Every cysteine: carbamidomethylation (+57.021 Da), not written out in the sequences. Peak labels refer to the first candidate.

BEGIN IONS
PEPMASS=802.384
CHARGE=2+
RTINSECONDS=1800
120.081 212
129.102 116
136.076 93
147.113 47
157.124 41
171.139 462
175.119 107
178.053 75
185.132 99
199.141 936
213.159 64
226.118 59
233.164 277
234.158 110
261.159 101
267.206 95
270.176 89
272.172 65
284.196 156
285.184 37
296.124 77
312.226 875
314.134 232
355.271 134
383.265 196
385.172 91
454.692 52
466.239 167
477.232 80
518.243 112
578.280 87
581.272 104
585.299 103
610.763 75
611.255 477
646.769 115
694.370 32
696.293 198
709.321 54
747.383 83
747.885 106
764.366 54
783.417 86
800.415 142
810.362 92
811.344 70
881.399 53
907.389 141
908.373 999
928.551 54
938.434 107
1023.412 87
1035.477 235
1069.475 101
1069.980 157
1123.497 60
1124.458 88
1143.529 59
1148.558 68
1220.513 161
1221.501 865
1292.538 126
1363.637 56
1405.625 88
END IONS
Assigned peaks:
- 175.119: y(1)+ +R
- 466.239: y(3)+ +YQ
- 581.272: y(4)+ +D
- 696.293: y(5)+ +D
- 908.373: y(7)+ +PN[+0.9840]
- 454.692: y(7)++
- 1023.412: y(8)+ +D
- 1124.458: y(9)+ +T
- 1221.501: y(10)+ +P
- 611.255: y(10)++
- 1292.538: y(11)+ +A
- 646.769: y(11)++
- 1405.625: y(12)+ +L
- 199.141: b(2)+ +VV
- 312.226: b(3)+ +L
- 383.265: b(4)+ +A
- 355.271: a(4)+
- 213.159: internal VL
- 284.196: internal VLA
- 296.124: internal PTD-H2O
- 314.134: internal PTD
- 385.172: internal APTD
- 136.076: Y immonium
Proposed peptide: VVLAPTDPN[+0.9840]DDYQR (almost certain, 98%)
Modified residues: deamidation on N9
Chemical formula: C69H106N18O26
Cleavages seen: 10 of 13
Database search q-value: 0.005
Protein: Uncharacterized protein (A0A804LB46)
Location: 215-228
Measured neutral mass: 1602.753 Da
Residues whose order the peaks leave open: P8-N9, Y12-Q13

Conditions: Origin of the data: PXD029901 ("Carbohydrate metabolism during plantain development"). This one is from Musa AAB Group. Sample details: material: fruit pulp; extract: phenol extraction, ammonium acetate precipitation, tryptic digest. Digested with trypsin. The data come from Q Exactive.